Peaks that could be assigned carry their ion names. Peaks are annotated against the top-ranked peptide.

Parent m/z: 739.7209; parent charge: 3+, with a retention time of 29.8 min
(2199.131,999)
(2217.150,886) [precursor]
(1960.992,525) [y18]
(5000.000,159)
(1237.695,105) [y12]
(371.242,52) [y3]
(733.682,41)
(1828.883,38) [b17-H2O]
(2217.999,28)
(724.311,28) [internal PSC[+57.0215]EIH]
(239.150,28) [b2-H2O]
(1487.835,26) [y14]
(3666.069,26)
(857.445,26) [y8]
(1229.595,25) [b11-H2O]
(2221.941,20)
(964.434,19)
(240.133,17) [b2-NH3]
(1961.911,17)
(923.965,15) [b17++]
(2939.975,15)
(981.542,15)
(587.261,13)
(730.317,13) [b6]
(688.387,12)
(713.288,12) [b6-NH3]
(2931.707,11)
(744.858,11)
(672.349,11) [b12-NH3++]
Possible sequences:
1. QKPSC[+57.0215]EIHPLGIGGKEDPVR 90%
Modified residues: carbamidomethylation on C5
Explained intensity: 57%
Bond coverage: 5 of 19
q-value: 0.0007

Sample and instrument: The sample was prepared from Adineta vaga. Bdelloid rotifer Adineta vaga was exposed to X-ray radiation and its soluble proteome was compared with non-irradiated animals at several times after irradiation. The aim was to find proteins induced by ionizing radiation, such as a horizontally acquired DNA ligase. Experimental condition: material: whole animal soluble protein extract. Proteins were digested with trypsin. MS/MS acquired on timsTOF Pro.